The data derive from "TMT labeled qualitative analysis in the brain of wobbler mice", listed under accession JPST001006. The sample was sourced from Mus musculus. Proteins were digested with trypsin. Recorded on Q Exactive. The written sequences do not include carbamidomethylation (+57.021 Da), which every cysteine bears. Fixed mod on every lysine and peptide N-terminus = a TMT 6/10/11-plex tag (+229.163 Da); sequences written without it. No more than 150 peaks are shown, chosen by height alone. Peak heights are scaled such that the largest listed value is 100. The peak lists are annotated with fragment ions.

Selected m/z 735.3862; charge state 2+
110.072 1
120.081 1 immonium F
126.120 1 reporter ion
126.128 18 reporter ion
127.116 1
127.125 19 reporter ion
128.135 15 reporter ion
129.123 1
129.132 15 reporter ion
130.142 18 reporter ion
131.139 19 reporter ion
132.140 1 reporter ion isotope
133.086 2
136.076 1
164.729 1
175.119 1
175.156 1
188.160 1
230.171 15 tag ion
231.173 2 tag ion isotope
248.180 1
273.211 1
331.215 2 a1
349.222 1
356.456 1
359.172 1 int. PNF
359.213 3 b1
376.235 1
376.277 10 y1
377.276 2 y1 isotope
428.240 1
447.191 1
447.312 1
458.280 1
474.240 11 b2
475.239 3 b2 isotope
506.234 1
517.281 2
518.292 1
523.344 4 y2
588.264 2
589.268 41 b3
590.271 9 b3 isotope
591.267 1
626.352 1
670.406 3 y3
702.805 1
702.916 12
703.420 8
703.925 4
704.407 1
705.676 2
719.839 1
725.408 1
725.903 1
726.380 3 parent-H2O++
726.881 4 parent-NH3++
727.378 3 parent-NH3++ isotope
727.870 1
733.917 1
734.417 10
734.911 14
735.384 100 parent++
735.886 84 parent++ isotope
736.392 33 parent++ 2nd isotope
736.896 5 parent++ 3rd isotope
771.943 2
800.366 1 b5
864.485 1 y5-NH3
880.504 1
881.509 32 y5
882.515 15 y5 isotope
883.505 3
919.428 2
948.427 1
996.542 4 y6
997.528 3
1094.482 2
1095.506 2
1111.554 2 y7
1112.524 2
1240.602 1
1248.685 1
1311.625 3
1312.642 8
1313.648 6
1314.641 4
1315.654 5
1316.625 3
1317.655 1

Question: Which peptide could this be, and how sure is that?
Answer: EDDPNFFK (0.99)

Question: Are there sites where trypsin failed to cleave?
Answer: Missed sites: 0.

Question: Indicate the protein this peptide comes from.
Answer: Glutamate dehydrogenase 1, mitochondrial (Glud1, P26443), residues 61 to 68.

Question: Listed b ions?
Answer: b1, b2, b3 and b5.

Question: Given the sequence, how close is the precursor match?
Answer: Computed m/z 735.3875, giving -1.7 ppm error.